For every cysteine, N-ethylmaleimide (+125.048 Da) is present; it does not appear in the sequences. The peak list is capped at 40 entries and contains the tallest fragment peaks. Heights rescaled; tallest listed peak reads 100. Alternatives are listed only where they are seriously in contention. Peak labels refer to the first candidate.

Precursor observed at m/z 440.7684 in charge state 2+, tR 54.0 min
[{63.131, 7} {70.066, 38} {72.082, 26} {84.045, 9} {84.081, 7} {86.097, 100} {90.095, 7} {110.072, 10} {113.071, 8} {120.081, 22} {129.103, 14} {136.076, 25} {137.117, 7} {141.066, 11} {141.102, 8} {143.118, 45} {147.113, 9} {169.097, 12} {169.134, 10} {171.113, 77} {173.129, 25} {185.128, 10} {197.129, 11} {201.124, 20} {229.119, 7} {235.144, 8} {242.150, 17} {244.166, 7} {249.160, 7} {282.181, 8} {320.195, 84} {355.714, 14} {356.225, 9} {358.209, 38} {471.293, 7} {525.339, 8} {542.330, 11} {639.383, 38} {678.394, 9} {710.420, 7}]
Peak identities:
86.097 → imm L/I
320.195 → y6++
171.113 → b2
143.118 → a2
358.209 → y3
70.066 → imm P
639.383 → y6
242.150 → b3
355.714 → y7++
129.103 → y1-H2O
169.097 → int. AP
542.330 → y5
185.128 → int. LA
147.113 → y1
282.181 → int. LAP
141.102 → int. AP-CO
471.293 → y4
710.420 → y7
84.081 → imm K-NH3
Hits:
* GLAPALPNK	0.99
Mods: none
Formula: C40H69N11O11
Calculated monoisotopic mass: 879.5178 Da
Precursor mass error: +5.0 ppm
Share of listed intensity explained: 68%
Backbone bonds with an ion: 6 of 8
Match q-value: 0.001
From protein: Peroxisomal targeting signal 1 receptor (Pex5, O46085)
Protein's organism: Drosophila melanogaster
Observed mass: 879.522 Da

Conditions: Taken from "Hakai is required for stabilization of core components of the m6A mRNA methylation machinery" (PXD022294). The sample material stems from Drosophila melanogaster. The sample: strain: S2R+; material: cells; silac mix: Hakai knockdown (heavy) vs lacZ control knockdown (light), forward. The digestion used trypsin. Run on Q Exactive Plus, fragmented with HCD.